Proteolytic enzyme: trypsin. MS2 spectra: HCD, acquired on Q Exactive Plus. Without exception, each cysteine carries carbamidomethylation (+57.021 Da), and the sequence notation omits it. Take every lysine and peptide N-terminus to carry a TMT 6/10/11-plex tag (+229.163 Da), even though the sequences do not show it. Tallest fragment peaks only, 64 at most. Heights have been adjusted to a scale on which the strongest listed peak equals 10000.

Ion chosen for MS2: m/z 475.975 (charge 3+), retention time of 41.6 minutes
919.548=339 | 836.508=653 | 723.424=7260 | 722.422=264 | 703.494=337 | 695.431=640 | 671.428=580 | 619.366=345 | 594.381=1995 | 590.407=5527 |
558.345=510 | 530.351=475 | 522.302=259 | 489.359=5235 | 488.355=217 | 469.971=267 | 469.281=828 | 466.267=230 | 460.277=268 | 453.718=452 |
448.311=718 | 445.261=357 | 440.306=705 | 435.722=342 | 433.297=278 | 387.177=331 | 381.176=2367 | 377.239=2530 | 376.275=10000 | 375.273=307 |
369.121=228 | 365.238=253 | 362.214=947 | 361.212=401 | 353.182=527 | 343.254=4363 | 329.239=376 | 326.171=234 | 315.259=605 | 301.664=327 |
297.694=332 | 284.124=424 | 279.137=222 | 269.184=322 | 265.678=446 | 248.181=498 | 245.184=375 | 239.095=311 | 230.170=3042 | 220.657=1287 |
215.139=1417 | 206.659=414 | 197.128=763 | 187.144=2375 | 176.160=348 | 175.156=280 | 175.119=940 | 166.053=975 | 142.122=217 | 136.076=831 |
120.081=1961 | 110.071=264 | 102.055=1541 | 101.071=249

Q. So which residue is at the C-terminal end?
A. Lysine [K].

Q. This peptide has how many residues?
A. A total of 9 residues.

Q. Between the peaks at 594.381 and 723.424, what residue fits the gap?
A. The gap is 129.043, which matches glutamate (E), residue mass 129.043.

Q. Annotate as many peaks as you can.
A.
376.275 → y1 +K
489.359 → y2 +L
245.184 → y2(2+)
590.407 → y3 +T
703.494 → y4 +I
343.254 → b1 +L
440.306 → b2 +P
594.381 → b4 +PG
723.424 → b5 +E
836.508 → b6 +I
919.548 → b7-18
315.259 → a1
695.431 → a5
469.971 → p-18(3+)
187.144 → int IT-28
197.128 → int IT-18
215.139 → int IT
284.124 → int PGE
381.176 → int PPGE
102.055 → imm E
230.170 → intact tag

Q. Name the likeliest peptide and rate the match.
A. LPPGEITLK
Certainty: near certain
Alternatives: none in contention